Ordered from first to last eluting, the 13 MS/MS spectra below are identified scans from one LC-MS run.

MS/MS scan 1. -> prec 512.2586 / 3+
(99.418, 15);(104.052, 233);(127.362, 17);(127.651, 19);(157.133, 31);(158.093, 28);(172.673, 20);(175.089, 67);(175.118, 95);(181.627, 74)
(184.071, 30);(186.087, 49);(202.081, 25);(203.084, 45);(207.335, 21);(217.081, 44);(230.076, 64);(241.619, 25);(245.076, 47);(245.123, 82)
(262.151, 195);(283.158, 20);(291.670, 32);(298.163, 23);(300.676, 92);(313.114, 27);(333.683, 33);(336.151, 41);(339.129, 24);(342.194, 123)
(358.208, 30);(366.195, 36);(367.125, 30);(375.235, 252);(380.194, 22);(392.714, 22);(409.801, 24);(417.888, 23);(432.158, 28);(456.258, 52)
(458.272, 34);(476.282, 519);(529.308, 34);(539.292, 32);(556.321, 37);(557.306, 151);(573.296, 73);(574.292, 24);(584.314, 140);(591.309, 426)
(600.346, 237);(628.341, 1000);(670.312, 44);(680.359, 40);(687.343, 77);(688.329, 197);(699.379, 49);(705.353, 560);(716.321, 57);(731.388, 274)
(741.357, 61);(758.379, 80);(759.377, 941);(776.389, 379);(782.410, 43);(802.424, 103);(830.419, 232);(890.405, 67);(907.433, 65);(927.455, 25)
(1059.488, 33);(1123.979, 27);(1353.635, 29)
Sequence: AIRDTAMANDTLSR
Confidence: firm, 99%
Peak annotations: 628.341 = b6, 759.377 = b7, 705.353 = y6, 476.282 = y4, 591.309 = y5, 776.389 = y7, 731.388 = a7, 375.235 = y3, 600.346 = a6, 104.052 = imm. M, 830.419 = b8, 688.329 = y6-NH3, 262.151 = y2, 557.306 = b5, 802.424 = a8, 175.118 = y1, 245.123 = y2-NH3, 758.379 = y7-H2O, 687.343 = y6-H2O, 573.296 = y5-H2O, 175.089 = AM-CO internal, 890.405 = y8-NH3, 907.433 = y8, 230.076 = ND internal, 456.258 = b4, 186.087 = AN internal, 203.084 = AM internal, 217.081 = DT internal, 458.272 = y4-H2O, 529.308 = a5, 1059.488 = b10, 539.292 = b5-H2O, 157.133 = a2, 358.208 = y3-NH3, 432.158 = MAND internal, 158.093 = y1-NH3, 202.081 = ND-CO internal, 380.194 = b7²⁺

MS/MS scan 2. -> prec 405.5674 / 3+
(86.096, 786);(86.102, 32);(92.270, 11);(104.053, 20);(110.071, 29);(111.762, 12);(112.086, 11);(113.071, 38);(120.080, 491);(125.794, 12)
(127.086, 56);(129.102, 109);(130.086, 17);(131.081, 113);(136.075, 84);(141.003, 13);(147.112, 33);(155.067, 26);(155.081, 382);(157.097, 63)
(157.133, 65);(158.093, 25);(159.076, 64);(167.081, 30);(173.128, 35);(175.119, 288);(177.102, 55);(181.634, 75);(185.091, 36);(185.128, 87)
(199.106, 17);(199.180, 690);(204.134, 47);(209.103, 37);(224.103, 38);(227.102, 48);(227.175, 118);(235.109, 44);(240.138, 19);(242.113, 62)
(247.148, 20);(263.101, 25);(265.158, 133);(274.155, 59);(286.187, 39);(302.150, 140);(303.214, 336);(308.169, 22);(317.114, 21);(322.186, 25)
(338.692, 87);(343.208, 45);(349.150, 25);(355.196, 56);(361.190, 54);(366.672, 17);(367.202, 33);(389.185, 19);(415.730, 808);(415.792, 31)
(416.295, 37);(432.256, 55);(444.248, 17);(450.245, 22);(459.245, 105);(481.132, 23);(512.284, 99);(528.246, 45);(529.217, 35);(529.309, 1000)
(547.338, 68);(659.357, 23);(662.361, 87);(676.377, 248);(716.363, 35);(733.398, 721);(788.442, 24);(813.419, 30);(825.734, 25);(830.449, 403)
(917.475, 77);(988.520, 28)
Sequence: LIASPGFPEKR
Confidence: firm, 99%
Peak annotations: 529.309 = y4, 415.730 = y7²⁺, 86.096 = imm. L/I, 733.398 = y6, 199.180 = a2, 120.080 = imm. F, 830.449 = y7, 155.081 = PG internal, 303.214 = y2, 175.119 = y1, 676.377 = y5, 302.150 = PGF internal, 265.158 = y4²⁺, 227.175 = b2, 131.081 = AS-CO internal, 459.245 = y8²⁺, 512.284 = y4-NH3, 185.128 = IA internal, 338.692 = y5²⁺, 917.475 = y8, 157.133 = IA-CO internal, 159.076 = AS internal, 157.097 = SP-CO internal, 242.113 = SPG internal, 127.086 = PG-CO internal, 355.196 = PEK internal, 432.256 = y3, 227.102 = PE internal, 528.246 = PGFPE internal, 286.187 = y2-NH3, 224.103 = SPG-H2O internal, 185.091 = SP internal, 367.202 = y6²⁺, 167.081 = SP-H2O internal, 813.419 = y7-NH3, 988.520 = y9, 158.093 = y1-NH3, 659.357 = y5-NH3, 389.185 = SPGF internal, 199.106 = PE-CO internal, 112.086 = imm. R-NH3

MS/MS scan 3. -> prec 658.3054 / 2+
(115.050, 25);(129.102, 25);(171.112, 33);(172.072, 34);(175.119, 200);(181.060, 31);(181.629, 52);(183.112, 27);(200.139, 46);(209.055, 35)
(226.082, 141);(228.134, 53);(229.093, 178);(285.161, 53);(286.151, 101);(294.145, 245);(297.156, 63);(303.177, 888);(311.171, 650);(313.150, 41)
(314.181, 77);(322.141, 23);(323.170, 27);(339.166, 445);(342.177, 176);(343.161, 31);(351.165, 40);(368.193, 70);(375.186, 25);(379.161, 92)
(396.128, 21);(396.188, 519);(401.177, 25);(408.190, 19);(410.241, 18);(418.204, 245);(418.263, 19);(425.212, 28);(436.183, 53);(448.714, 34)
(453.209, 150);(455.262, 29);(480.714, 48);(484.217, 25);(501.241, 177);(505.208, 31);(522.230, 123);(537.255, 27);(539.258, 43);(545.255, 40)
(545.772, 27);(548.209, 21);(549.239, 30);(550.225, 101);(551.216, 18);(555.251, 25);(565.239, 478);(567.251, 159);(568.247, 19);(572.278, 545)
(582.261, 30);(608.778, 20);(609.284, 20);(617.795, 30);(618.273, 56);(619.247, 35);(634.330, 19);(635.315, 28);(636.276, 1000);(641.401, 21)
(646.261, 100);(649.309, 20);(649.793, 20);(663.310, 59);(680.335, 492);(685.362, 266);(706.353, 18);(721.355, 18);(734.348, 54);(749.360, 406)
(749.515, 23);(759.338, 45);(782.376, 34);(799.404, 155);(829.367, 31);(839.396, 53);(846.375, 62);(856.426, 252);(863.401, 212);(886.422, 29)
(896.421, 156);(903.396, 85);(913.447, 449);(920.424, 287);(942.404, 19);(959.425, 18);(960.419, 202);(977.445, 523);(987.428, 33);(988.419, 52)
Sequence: (-17.03)-QNIGGNLAM(+15.99)DQR
Confidence: firm, 99%
Peak annotations: 636.276 = y5, 303.177 = y2, 311.171 = a3, 572.278 = y5-CH4SO, 977.445 = y9, 396.188 = b4, 680.335 = b7, 565.239 = y4, 913.447 = y9-CH4SO, 339.166 = b3, 749.360 = y6, 920.424 = y8, 685.362 = y6-CH4SO, 856.426 = y8-CH4SO, 418.204 = y3, 863.401 = y7, 960.419 = y9-NH3, 175.119 = y1, 229.093 = GGN internal, 501.241 = y4-CH4SO, 342.177 = NIGG internal, 567.251 = b6, 799.404 = y7-CH4SO, 453.209 = b5, 226.082 = b2, 550.225 = b6-NH3, 286.151 = y2-NH3, 379.161 = b4-NH3, 903.396 = y8-NH3, 368.193 = a4, 846.375 = y7-NH3, 663.310 = b7-NH3, 734.348 = b8-NH3, 436.183 = b5-NH3, 228.134 = NI internal, 480.714 = y9-NH3²⁺, 200.139 = NI-CO internal, 539.258 = a6, 209.055 = b2-NH3, 619.247 = y5-NH3, 172.072 = GN internal, 171.112 = IG internal, 549.239 = b6-H2O, 425.212 = a5, 537.255 = y10-NH3²⁺, 545.772 = y10²⁺, 401.177 = y3-NH3, 115.050 = GG internal, 375.186 = y6²⁺, 322.141 = b3-NH3, 548.209 = y4-NH3, 649.793 = precursor-NH3²⁺

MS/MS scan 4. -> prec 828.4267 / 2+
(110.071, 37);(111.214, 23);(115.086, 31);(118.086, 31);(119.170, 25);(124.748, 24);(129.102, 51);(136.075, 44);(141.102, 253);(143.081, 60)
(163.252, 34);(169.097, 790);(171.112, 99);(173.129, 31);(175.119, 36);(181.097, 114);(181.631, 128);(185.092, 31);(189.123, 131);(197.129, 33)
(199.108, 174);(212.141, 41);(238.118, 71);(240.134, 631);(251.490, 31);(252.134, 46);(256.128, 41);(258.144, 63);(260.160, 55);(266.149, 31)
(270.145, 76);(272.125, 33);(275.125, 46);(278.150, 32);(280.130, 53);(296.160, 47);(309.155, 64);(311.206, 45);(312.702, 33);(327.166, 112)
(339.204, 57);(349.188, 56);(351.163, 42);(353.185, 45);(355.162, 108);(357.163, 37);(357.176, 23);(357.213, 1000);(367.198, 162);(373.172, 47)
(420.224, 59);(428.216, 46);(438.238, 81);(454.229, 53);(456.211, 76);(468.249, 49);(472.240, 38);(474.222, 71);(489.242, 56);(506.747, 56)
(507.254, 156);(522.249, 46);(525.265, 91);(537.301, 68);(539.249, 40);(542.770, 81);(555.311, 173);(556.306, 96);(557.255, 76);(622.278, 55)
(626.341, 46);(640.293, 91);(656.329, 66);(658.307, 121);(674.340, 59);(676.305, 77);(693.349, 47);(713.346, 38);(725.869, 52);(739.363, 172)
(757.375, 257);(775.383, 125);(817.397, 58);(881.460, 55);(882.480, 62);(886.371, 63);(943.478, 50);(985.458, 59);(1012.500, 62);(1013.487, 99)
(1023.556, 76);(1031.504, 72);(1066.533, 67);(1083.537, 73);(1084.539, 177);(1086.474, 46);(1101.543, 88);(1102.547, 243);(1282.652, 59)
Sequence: VPSSTTTTPASAPTPAAV
Confidence: firm, 99%
Peak annotations: 357.213 = y4, 240.134 = PAA internal, 757.375 = b8-H2O, 555.311 = y6, 367.198 = APTP internal, 189.123 = y2, 775.383 = b8, 327.166 = PASA internal, 171.112 = y2-H2O, 525.265 = PASAPT internal, 1101.543 = b12, 270.145 = TPA internal, 1083.537 = b12-H2O, 474.222 = PSSTT internal, 238.118 = PAS-H2O internal, 537.301 = y6-H2O, 656.329 = b7-H2O, 1012.500 = b11-H2O, 674.340 = b7, 339.204 = y4-H2O, 881.460 = y10, 260.160 = y3, 454.229 = b5-H2O, 943.478 = b10, 296.160 = PTP internal, 373.172 = PSST internal, 626.341 = y7, 252.134 = TPA-H2O internal, 353.185 = b4-H2O, 256.128 = PAS internal, 472.240 = b5, 272.125 = PSS internal, 197.129 = b2, 278.150 = PTP-H2O internal, 266.149 = b3-H2O, 118.086 = y1, 357.176 = TPAS internal

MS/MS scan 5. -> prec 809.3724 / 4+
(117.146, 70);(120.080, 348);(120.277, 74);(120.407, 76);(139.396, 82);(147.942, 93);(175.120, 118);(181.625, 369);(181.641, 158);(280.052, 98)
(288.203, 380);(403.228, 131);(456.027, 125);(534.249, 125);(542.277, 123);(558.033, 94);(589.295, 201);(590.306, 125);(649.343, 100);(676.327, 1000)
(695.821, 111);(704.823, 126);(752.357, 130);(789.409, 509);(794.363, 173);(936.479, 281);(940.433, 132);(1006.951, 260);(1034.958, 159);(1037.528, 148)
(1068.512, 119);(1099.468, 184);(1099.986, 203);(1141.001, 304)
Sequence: VYAHAHDYHINSISNSSDGETFISADDLR
Confidence: good, 90%
Peak annotations: 676.327 = y6, 789.409 = y7, 288.203 = y2, 120.080 = imm. F, 1141.001 = b21-H2O²⁺, 936.479 = y8, 589.295 = y5, 1099.468 = b20²⁺, 794.363 = b7, 1034.958 = b19²⁺, 1037.528 = y9, 940.433 = b17-NH3²⁺, 403.228 = y3, 752.357 = b13-H2O²⁺, 704.823 = b12²⁺, 542.277 = b5, 175.120 = y1, 695.821 = b12-H2O²⁺

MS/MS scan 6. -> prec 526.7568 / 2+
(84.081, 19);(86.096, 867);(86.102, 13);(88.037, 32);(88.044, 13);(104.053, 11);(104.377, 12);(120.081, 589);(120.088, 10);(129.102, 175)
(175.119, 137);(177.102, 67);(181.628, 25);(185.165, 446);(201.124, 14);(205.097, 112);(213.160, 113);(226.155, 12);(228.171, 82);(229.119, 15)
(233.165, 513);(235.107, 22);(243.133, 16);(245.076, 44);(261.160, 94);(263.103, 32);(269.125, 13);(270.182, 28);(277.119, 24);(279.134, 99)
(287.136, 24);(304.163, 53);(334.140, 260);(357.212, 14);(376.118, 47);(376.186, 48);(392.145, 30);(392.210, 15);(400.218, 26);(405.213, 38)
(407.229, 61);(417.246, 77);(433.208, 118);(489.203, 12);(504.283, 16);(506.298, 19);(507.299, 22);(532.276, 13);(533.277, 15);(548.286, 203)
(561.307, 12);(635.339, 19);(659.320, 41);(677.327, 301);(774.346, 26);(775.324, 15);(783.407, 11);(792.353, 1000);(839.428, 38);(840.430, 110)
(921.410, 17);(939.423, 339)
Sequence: LFDEMLER
Confidence: firm, 99%
Peak annotations: 792.353 = y6, 86.096 = imm. L/I, 120.081 = imm. F, 233.165 = a2, 939.423 = y7, 677.327 = y5, 548.286 = y4, 175.119 = y1, 261.160 = b2, 417.246 = y3, 304.163 = y2, 376.186 = b3, 376.118 = DEM internal, 245.076 = DE internal, 659.320 = y5-H2O, 263.103 = FD internal, 392.145 = FDE internal, 400.218 = y3-NH3, 774.346 = y6-H2O, 287.136 = y2-NH3, 235.107 = FD-CO internal, 921.410 = y7-H2O, 243.133 = LE internal, 775.324 = y6-NH3, 489.203 = DEML internal, 104.053 = imm. M

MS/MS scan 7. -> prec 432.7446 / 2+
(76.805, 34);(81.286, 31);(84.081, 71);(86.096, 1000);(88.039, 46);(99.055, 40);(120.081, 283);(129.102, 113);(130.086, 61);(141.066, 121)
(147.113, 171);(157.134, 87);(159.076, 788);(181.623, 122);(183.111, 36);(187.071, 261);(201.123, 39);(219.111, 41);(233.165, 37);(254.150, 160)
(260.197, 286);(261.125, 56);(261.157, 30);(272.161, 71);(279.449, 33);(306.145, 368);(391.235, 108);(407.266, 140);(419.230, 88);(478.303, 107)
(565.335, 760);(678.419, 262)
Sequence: DAISAFLK
Confidence: firm, 99%
Peak annotations: 86.096 = imm. L/I, 159.076 = a2, 565.335 = y5, 306.145 = SAF internal, 260.197 = y2, 120.081 = imm. F, 678.419 = y6, 187.071 = b2, 147.113 = y1, 407.266 = y3, 129.102 = y1-H2O, 478.303 = y4, 419.230 = ISAF internal, 84.081 = imm. K-NH3, 272.161 = a3, 130.086 = y1-NH3, 88.039 = a1, 219.111 = AF internal, 201.123 = IS internal, 183.111 = IS-H2O internal

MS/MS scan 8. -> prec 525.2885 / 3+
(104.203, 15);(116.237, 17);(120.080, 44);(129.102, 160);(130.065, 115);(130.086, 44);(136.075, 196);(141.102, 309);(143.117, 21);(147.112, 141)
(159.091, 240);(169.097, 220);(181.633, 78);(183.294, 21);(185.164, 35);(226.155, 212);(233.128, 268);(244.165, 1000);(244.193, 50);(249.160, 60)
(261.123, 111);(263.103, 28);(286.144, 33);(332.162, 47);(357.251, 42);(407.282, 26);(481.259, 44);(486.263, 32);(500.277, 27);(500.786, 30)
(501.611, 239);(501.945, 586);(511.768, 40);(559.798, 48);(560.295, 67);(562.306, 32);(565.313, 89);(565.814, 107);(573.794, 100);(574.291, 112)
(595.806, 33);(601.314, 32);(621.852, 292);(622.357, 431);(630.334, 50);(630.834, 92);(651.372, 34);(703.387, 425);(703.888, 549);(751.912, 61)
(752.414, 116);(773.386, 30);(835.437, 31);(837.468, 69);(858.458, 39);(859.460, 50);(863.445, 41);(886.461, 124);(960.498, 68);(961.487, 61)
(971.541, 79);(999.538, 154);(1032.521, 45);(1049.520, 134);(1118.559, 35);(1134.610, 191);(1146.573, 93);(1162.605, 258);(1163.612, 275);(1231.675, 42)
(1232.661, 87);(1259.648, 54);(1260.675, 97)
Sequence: APYLERPGFWLPK
Confidence: firm, 99%
Peak annotations: 244.165 = y2, 703.888 = y11²⁺ 13C, 622.357 = y10²⁺ 13C, 703.387 = y11²⁺, 141.102 = a2, 621.852 = y10²⁺, 159.091 = imm. W, 501.611 = y12³⁺, 169.097 = b2, 226.155 = y2-H2O, 136.075 = imm. Y, 129.102 = y1-H2O, 147.112 = y1, 574.291 = b5, 565.814 = y9²⁺ 13C, 565.313 = y9²⁺, 751.912 = y12²⁺, 332.162 = b3, 130.086 = y1-NH3, 120.080 = imm. F, 357.251 = y3, 601.314 = PGFWL internal, 500.786 = y8²⁺

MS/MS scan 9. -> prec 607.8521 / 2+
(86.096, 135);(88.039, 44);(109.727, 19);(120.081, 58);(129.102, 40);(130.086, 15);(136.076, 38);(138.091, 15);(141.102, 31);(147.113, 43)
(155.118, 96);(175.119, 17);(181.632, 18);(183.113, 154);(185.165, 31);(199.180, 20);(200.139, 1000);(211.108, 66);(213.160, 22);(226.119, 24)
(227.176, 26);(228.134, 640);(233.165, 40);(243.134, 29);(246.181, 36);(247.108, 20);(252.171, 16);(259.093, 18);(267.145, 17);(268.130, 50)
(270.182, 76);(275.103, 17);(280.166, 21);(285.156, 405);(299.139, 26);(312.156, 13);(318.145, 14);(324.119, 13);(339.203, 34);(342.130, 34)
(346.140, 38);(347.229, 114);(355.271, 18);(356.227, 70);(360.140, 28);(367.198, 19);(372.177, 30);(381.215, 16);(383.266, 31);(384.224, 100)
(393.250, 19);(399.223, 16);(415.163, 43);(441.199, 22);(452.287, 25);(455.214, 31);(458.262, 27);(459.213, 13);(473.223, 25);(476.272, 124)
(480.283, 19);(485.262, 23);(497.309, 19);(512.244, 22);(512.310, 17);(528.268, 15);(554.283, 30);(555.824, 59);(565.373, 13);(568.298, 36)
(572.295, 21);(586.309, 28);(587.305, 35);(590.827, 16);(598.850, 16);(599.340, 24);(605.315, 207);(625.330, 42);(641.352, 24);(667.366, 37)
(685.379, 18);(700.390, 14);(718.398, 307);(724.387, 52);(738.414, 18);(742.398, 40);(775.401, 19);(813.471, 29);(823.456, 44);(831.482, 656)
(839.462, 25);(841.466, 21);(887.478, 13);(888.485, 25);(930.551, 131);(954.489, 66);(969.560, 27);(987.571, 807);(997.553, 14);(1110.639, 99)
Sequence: NLGVLIEETVK
Confidence: firm, 99%
Peak annotations: 200.139 = a2, 987.571 = y9, 831.482 = y7, 228.134 = b2, 285.156 = b3, 718.398 = y6, 605.315 = y5, 86.096 = imm. L/I, 930.551 = y8, 476.272 = y4, 347.229 = y3, 384.224 = b4, 270.182 = LGV internal, 356.227 = a4, 211.108 = b2-NH3, 268.130 = b3-NH3, 147.113 = y1, 129.102 = y1-H2O, 246.181 = y2, 587.305 = y5-H2O, 342.130 = EET-H2O internal, 383.266 = LGVL internal, 185.165 = VL-CO internal, 372.177 = IEE internal, 243.134 = IE internal, 813.471 = y7-H2O, 360.140 = EET internal, 969.560 = y9-H2O, 458.262 = y4-H2O, 227.176 = LI internal, 473.223 = IEET internal, 599.340 = precursor-NH3²⁺, 485.262 = LIEE internal, 213.160 = VL internal, 199.180 = LI-CO internal, 497.309 = b5, 480.283 = b5-NH3, 367.198 = b4-NH3, 259.093 = EE internal, 267.145 = b3-H2O, 598.850 = precursor-H2O²⁺, 130.086 = y1-NH3, 700.390 = y6-H2O

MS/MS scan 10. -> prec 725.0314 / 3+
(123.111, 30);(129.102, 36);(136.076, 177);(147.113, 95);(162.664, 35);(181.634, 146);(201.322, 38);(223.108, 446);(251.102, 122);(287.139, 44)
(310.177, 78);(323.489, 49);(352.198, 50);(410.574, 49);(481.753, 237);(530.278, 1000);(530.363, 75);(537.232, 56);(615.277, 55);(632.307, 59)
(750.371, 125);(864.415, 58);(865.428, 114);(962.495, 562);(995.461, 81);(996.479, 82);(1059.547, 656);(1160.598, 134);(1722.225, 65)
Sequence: SYANTISYLTPPAENAGLYK
Confidence: good, 90%
Peak annotations: 530.278 = y10²⁺, 1059.547 = y10, 962.495 = y9, 223.108 = a2, 481.753 = y9²⁺, 136.076 = imm. Y, 1160.598 = y11, 251.102 = b2, 147.113 = y1, 996.479 = b9-NH3, 310.177 = y2, 632.307 = b6-H2O, 537.232 = b5, 129.102 = y1-H2O

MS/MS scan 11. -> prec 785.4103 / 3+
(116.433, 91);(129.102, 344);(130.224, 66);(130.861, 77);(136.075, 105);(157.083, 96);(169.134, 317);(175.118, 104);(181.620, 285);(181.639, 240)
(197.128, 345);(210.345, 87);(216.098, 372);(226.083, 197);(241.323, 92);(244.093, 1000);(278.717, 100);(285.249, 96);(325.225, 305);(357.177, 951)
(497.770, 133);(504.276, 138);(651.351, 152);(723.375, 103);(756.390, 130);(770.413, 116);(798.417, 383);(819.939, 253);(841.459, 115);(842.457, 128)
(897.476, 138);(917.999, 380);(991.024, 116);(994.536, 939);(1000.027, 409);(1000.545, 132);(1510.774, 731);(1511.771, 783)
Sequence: NELYPVKPSFNAPVFFSLER
Confidence: firm, 99%
Peak annotations: 244.093 = b2, 357.177 = b3, 994.536 = y8, 1511.771 = y13 13C, 1510.774 = y13, 798.417 = y6, 917.999 = y16²⁺, 216.098 = a2, 197.128 = PV internal, 169.134 = PV-CO internal, 325.225 = PVK internal, 819.939 = y14²⁺, 226.083 = b2-H2O, 651.351 = y5, 897.476 = y7, 504.276 = y4, 497.770 = y8²⁺, 991.024 = y17-NH3²⁺, 136.075 = imm. Y, 175.118 = y1

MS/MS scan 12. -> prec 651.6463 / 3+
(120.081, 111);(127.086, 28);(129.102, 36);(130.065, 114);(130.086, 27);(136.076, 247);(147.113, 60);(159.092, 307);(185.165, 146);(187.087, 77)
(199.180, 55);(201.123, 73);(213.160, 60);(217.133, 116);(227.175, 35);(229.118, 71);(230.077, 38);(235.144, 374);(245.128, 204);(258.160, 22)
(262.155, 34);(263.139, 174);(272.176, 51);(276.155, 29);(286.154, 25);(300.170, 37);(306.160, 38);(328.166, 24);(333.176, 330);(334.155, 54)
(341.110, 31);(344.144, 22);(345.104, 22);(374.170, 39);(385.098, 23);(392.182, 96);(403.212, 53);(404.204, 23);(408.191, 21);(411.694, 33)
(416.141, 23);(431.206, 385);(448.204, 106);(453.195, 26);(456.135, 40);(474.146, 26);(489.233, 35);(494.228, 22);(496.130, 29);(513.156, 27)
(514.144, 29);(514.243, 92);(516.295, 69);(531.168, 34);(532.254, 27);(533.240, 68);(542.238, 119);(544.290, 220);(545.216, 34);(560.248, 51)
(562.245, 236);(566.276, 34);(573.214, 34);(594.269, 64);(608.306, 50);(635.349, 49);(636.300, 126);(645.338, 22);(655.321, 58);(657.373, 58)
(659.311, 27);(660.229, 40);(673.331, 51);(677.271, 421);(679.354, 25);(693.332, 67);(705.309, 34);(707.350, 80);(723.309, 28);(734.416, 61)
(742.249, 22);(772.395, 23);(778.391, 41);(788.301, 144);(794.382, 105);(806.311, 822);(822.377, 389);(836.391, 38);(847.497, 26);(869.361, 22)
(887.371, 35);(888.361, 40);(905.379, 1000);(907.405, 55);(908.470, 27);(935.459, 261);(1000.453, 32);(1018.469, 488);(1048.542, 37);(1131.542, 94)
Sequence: YVEPFWIIVEDNDGEK
Confidence: firm, 99%
Peak annotations: 905.379 = y8, 806.311 = y7, 1018.469 = y9, 677.271 = y6, 822.377 = b6, 431.206 = PFW internal, 235.144 = a2, 333.176 = y3, 159.092 = imm. W, 935.459 = b7, 136.076 = imm. Y, 562.245 = y5, 544.290 = PFWI internal, 245.128 = b2-H2O, 263.139 = b2, 185.165 = IV-CO internal, 788.301 = y7-H2O, 636.300 = b5, 120.081 = imm. F, 448.204 = y4, 794.382 = a6, 392.182 = b3, 1131.542 = y10, 201.123 = VE-CO internal, 229.118 = VE internal, 213.160 = IV internal, 147.113 = y1, 657.373 = PFWII internal, 199.180 = II-CO internal, 334.155 = FW internal, 272.176 = WI-CO internal, 560.248 = EPFW internal, 608.306 = a5, 888.361 = y8-NH3, 374.170 = b3-H2O, 230.077 = DN internal, 306.160 = FW-CO internal, 1048.542 = b8, 300.170 = WI internal, 129.102 = y1-H2O, 489.233 = b4, 887.371 = y8-H2O, 227.175 = II internal, 545.216 = y5-NH3, 566.276 = y10²⁺, 1000.453 = y9-H2O, 276.155 = y2, 659.311 = y11²⁺, 130.086 = y1-NH3, 453.195 = y8²⁺, 474.146 = EDND internal, 416.141 = NDGE internal, 345.104 = DND internal, 344.144 = VED internal

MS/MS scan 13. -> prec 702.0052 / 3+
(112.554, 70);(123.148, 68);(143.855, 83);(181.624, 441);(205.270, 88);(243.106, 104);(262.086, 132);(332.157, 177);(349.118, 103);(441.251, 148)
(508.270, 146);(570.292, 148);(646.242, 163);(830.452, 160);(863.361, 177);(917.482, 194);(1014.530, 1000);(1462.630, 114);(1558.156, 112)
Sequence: M(+15.99)NSVESAQNIPSFLEFFK
Confidence: good, 90%
Peak annotations: 1014.530 = y8, 917.482 = y7, 863.361 = b8, 646.242 = b6-H2O, 830.452 = y6, 570.292 = y4, 441.251 = y3, 262.086 = b2, 349.118 = b3

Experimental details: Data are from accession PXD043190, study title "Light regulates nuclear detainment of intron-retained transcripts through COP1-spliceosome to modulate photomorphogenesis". Sample species: Arabidopsis thaliana. The study asks how light and the E3 ligase COP1 control intron retention and nuclear detainment of intron-retained transcripts through the spliceosome during Arabidopsis seedling photomorphogenesis. For this proteomics part, tagged dominant cop1-6 suppressor proteins (DCS1–DCS6) were immunoprecipitated from overexpression lines, and co-purified proteins were identified to define the DCS interactomes and their links to the spliceosome. Conditions of this sample: genotype: DCS3 overexpression (HA tag); treatment: immunoprecipitation bait DCS3 (HA tag). Protein cleavage by trypsin. Fragmentation: HCD; instrument: Orbitrap Fusion.